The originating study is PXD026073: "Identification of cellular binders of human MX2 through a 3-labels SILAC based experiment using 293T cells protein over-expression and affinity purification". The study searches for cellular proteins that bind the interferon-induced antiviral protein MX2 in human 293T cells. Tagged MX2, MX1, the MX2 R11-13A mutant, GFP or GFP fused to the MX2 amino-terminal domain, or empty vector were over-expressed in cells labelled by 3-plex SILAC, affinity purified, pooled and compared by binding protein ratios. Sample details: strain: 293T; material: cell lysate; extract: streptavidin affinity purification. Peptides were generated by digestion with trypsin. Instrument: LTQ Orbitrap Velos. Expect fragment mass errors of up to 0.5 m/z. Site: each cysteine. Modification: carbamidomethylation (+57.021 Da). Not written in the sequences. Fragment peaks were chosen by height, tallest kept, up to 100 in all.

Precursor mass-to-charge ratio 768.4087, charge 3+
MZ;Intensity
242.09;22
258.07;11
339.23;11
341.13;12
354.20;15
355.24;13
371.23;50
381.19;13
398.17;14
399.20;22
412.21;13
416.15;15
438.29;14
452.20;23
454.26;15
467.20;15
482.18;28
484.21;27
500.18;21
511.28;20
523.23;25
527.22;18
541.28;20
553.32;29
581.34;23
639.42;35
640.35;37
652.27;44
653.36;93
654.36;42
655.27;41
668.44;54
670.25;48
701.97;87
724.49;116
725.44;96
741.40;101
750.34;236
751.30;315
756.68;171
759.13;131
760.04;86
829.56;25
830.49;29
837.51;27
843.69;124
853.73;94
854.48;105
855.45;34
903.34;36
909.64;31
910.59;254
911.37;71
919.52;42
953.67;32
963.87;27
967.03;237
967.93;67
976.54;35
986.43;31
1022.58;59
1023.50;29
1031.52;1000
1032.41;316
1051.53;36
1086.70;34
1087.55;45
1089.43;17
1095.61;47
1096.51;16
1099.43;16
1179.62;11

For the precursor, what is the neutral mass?
Subtract 1.00728 from the m/z and multiply the result by 3: 2302.204 Da.

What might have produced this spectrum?
#1 IQEIIEQLDVTTSEYEK[Label:2H(4)]EK[Label:2H(4)] 0.99

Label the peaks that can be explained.
- 242.09: b2
- 371.23: b3
- 511.28: y8 2+
- 837.51: b7-NH3
- 853.73: y14 2+
- 854.48: b7
- 855.45: b7 isotope
- 910.59: y15 2+
- 967.03: y16 2+
- 1031.52: y17 2+
- 1095.61: y18 2+